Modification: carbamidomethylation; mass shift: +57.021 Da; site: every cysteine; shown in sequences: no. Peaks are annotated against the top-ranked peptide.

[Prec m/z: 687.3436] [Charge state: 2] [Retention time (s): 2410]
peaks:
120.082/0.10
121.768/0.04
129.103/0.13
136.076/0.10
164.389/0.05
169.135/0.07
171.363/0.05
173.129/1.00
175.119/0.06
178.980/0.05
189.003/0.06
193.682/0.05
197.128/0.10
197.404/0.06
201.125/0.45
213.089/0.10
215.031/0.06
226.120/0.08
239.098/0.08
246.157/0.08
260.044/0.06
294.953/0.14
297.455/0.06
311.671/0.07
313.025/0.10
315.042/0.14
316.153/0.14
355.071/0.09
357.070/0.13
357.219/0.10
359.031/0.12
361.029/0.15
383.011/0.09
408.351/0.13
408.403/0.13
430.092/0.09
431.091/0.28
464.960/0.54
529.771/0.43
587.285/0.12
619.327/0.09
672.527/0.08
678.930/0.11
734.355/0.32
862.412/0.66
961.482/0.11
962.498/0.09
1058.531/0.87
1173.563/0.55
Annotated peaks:
- 175.12: y1 +R
- 246.16: y2 +A
- 619.33: y5 +EML
- 734.36: y6 +D
- 862.41: y7 +Q
- 961.48: y8 +V
- 1058.53: y9 +P
- 529.77: y9++
- 1173.56: y10 +D
- 587.29: y10++
- 201.13: b2 +TV
- 316.15: b3 +D
- 173.13: a2
- 169.14: internal PV-CO
- 197.13: internal PV
- 213.09: internal DP
Peptide: TVDPVQDEMLAR [high]
PTMs: none; Calculated mass: 1372.6657 Da; Mass error: +5.1 ppm; Explained intensity: 59%; Cleavages seen: 8 of 11; Species: Homo sapiens; Neutral mass: 1372.673 Da

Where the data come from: Sample source (organism): Homo sapiens. Note that fragmentation was by HCD.